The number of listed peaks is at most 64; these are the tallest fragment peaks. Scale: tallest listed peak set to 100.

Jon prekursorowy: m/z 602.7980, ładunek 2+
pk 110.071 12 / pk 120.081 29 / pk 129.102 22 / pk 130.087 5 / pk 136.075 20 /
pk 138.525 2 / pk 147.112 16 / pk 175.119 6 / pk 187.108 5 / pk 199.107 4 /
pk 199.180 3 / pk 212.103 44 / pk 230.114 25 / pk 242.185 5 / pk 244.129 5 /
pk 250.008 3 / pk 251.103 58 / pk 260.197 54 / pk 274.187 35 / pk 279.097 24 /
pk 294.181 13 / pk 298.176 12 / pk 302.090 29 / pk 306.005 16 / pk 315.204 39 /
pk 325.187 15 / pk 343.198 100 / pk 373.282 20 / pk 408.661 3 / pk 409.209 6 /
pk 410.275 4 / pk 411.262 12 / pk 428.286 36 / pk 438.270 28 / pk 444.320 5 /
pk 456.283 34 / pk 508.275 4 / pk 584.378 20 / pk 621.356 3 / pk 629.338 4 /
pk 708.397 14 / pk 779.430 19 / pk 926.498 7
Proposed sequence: DYFASLVDFK
Confidence in the match: very strong, 99%
Theoretical neutral mass: 1203.5812 Da | Error: +0.2 ppm | Explained intensity: 29% | Cleavages seen: 8 of 9 | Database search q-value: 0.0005 | Stretches of unproven order: D1-Y2
Fragment assignments: 120.081 = immonium F, 129.102 = y1-H2O+, 130.087 = y1-NH3+, 136.075 = immonium Y, 147.112 = y1+, 251.103 = a2+, 279.097 = b2+, 294.181 = y2+, 409.209 = y3+, 508.275 = y4+, 621.356 = y5+, 708.397 = y6+, 779.430 = y7+, 926.498 = y8+

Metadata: This sample is of Arabidopsis thaliana origin. Sample conditions: strain: Columbia-0; genotype: wild type. enzyme=trypsin. Acquisition: HCD on Q Exactive HF.